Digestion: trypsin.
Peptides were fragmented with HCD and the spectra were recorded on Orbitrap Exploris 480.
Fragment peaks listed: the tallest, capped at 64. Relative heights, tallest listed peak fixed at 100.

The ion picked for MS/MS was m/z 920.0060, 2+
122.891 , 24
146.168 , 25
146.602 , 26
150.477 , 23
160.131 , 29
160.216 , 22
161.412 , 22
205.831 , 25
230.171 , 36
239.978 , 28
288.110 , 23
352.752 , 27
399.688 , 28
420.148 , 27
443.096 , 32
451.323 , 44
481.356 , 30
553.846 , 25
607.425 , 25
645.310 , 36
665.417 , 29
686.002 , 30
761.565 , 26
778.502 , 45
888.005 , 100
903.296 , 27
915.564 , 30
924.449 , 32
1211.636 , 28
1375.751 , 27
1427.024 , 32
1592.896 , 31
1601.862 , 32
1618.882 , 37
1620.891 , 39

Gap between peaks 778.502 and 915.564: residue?
The spacing comes out at 137.062. That corresponds to histidine (H), residue mass 137.059.

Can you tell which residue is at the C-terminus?
That is lysine (K).

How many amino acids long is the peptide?
10 residues in total.

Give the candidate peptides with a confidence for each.
  [+304.2071]-ENM[+15.9949]TQHLDVK[+304.2071] [99%]

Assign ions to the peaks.
451.323 is y1 | 645.310 is b8++ | 665.417 is y3 | 778.502 is y4 | 888.005 is parent-CH4SO++ | 915.564 is y5 | 924.449 is b5

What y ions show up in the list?
y1, y3, y4 and y5.

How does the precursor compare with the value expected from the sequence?
Taking 919.9999 as the calculated m/z, the error equals +6.6 ppm.

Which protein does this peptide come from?
Calcium-transporting ATPase (Atp2b4, E9Q828), residues 1122 to 1131.

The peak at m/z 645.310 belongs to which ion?
The ion observed at m/z 645.310 is b8++. It represents the first 8 residues (ENMTQHLD), charge 2+.